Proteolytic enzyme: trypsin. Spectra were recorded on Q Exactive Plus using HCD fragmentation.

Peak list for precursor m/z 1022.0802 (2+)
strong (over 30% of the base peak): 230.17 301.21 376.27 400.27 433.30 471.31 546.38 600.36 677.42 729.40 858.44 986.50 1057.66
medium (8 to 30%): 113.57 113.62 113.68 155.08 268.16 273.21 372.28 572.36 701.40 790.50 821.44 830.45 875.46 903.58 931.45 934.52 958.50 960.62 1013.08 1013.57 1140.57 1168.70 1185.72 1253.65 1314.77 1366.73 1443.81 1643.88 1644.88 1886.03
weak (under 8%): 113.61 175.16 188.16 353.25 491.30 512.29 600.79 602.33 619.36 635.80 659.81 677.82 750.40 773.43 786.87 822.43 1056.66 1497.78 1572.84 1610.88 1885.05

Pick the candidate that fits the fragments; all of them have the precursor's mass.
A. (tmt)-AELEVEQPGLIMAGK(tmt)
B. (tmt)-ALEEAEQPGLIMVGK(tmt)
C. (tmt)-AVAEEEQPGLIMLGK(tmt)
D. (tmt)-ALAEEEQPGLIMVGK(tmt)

C, namely (tmt)-AVAEEEQPGLIMLGK(tmt). Per candidate, the matched b and y ions number 4 for A, 4 for B, 23 for C and 4 for D.

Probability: 99%
Fragment ions:
  376.27 y1
  433.30 y2
  546.38 y3
  677.42 y4
  790.50 y5
  903.58 y6
  1057.66 y8
  1185.72 y9
  1314.77 y10
  1443.81 y11
  1572.84 y12
  1643.88 y13
  301.21 b1
  400.27 b2
  471.31 b3
  600.36 b4
  729.40 b5
  858.44 b6
  986.50 b7
  1140.57 b9
  1253.65 b10
  1366.73 b11
  1497.78 b12
  1168.70 y9-NH3
  273.21 a1
  372.28 a2
  572.36 a4
  701.40 a5
  958.50 a7
  1013.08 p-H2O++
  1013.57 p-NH3++
  155.08 internal PG
  268.16 internal PGL
  512.29 internal PGLIM
  230.17 intact tag
  1644.88 y13 M+1